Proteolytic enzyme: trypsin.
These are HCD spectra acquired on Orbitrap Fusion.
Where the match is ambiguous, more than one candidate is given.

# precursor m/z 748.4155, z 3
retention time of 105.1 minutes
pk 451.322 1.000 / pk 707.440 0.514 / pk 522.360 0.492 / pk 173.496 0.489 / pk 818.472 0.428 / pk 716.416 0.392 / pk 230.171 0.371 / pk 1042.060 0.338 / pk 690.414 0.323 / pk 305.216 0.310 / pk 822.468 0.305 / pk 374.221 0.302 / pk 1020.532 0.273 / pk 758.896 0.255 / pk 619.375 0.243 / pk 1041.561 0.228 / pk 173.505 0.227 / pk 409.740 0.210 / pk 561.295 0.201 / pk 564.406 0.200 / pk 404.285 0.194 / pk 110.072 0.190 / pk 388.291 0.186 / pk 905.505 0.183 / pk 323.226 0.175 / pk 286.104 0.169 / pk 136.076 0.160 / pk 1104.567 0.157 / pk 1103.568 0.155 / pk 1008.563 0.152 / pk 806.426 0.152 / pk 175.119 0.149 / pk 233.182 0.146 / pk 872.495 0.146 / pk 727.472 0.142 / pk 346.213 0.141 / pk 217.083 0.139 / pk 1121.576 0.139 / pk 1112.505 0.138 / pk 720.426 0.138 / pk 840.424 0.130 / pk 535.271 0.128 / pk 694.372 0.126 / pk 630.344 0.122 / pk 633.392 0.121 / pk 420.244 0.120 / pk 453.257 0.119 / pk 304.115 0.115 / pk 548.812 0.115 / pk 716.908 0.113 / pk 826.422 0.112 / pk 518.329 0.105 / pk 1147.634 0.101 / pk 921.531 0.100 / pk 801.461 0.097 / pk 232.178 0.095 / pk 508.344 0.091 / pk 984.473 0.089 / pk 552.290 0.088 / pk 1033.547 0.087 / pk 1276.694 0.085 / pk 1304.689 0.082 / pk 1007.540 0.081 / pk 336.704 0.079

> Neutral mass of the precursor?
The value is 2242.225 Da, the product of (m/z − 1.00728) and 3.

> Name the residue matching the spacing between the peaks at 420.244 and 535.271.
The distance between the peaks is 115.027, which fits the residue mass of aspartate (D), 115.027.

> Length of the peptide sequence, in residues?
10 residues in total.

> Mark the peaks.
y1 +K(tmtpro) 451.322
y2 +L 564.406
y3 +Y 727.472
y6 +YQE 1147.634
y7 +E 1276.694
b1 +(tmtpro)-D 420.244
b2 +D 535.271
b4++ +K(tmtpro)E 548.812
b5++ +Y 630.344
b6++ +Q 694.372
b7++ +E 758.896
b8++ +Y 840.424
Y immonium 136.076
cleaved tag 305.216

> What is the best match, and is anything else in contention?
(tmtpro)-DDK(tmtpro)EYQEYLK(tmtpro)
Conf.: high, 99%
Not ruled out: n/a

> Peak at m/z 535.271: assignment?
It is b2 at m/z 535.271: the first 2 residues (DD), charge 1+.

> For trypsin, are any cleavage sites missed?
1, namely after K3.